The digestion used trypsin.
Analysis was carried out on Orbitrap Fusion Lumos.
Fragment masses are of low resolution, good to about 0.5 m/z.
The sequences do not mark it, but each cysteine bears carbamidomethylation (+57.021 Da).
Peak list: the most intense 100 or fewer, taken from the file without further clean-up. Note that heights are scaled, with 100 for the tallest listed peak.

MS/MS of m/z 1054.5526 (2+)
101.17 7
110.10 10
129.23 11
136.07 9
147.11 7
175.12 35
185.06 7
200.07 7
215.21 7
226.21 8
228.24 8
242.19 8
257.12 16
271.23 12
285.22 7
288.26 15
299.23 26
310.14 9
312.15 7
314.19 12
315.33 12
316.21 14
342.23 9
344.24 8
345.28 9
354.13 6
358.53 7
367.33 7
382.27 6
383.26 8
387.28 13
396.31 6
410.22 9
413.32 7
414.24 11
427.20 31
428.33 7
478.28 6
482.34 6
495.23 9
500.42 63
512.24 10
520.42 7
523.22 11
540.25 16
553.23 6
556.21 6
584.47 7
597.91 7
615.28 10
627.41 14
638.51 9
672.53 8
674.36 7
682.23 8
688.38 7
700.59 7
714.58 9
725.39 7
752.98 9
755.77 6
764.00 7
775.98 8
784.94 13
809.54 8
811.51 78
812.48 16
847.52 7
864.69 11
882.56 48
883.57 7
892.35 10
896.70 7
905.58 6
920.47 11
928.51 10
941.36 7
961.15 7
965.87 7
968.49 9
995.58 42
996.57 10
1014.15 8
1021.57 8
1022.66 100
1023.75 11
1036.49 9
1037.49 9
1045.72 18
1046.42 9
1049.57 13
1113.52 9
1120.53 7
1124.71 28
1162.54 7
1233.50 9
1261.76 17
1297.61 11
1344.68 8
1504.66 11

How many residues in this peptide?
18 residues long.

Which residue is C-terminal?
Residue: arginine (R).

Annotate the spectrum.
811.51 = y7, 500.42 = y4, 882.56 = y8, 995.58 = y9, 175.12 = y1, 427.20 = b4, 1124.71 = y10, 299.23 = b3, 1045.72 = precursor-18^2, 1261.76 = y11, 540.25 = b5, 812.48 = y7 M+1, 288.26 = y2, 784.94 = y13^2, 387.28 = y3, 271.23 = a3 or y2-17, 523.22 = b5-17, 1297.61 = b11, 512.24 = a5, 615.28 = y5, 996.57 = y9 M+1, 110.10 = imm(H), 1113.52 = b9, 410.22 = b4-17, 714.58 = y6, 682.23 = b6-18, 883.57 = y8 M+1, 847.52 = b7, 428.33 = b4 M+1, 482.34 = y4-18, 905.58 = y15^2

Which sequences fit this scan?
{"LGQQICM[+15.9949]HELAPVDLVIR": "confident"}

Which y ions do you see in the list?
y1, y2, y3, y4, y5, y6, y7, y8, y9, y10, y11, y13 and y15.

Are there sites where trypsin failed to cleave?
No site was missed.